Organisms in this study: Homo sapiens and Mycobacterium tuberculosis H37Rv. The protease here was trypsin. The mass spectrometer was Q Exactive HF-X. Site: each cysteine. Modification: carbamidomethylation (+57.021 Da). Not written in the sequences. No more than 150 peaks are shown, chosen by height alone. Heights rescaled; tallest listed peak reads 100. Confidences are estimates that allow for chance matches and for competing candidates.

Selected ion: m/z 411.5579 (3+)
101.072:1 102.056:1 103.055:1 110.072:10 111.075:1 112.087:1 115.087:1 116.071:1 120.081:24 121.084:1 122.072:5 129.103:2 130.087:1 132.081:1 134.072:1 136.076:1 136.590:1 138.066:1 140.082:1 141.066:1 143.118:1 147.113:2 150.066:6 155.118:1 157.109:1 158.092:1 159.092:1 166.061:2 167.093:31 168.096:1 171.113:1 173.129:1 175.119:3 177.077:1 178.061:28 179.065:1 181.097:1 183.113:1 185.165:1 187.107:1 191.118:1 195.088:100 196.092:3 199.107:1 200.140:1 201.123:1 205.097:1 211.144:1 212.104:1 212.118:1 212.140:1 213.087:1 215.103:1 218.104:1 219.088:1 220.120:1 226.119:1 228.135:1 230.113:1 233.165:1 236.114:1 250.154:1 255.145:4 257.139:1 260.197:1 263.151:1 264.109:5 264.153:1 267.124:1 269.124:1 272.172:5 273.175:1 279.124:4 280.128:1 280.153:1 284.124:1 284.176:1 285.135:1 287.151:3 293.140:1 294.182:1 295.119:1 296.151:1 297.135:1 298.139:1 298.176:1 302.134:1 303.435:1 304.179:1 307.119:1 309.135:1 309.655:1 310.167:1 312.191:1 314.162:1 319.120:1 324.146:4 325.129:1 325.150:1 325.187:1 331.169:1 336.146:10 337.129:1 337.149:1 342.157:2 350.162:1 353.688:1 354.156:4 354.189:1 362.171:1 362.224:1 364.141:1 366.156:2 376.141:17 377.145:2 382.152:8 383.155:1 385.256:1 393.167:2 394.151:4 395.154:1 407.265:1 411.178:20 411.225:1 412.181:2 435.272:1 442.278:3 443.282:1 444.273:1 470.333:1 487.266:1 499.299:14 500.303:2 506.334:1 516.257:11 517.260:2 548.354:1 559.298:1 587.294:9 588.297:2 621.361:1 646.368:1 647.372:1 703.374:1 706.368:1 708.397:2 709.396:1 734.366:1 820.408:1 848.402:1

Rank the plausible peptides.
#1 FRPDAFGGLPR (99%)

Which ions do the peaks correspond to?
immonium F 120.081, y5 499.299, b4 516.257, b5 587.294, y2 272.172, y2-NH3 255.145, y4 442.278, y1 175.119, b2-NH3 287.151, y5 13C 500.303, b4 13C 517.260, b5 13C 588.297, y6 646.368, immonium F 13C 121.084, a5 559.298, b2 304.179, a6 706.368, b8 848.402, y3 385.256, y2 13C 273.175, immonium R-NH3 112.087, y2++ 136.590, y1-NH3 158.092, internal PDA 284.124, b6 734.366, internal GGLP 325.187, y4 13C 443.282, a8 820.408, internal GGL 228.135, y5++ 250.154, y6 13C 647.372, y1-H2O 157.109

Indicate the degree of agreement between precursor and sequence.
The expected m/z is 411.5560, making the error +4.6 ppm.

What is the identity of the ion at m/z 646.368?
Peak m/z 646.368 -> y6: the last 6 residues (FGGLPR), charge 1+.

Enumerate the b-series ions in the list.
b2, b4, b5, b6 and b8.

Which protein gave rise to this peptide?
Carboxypeptidase N subunit 2 (CPN2, P22792, Homo sapiens), residues 88 to 98.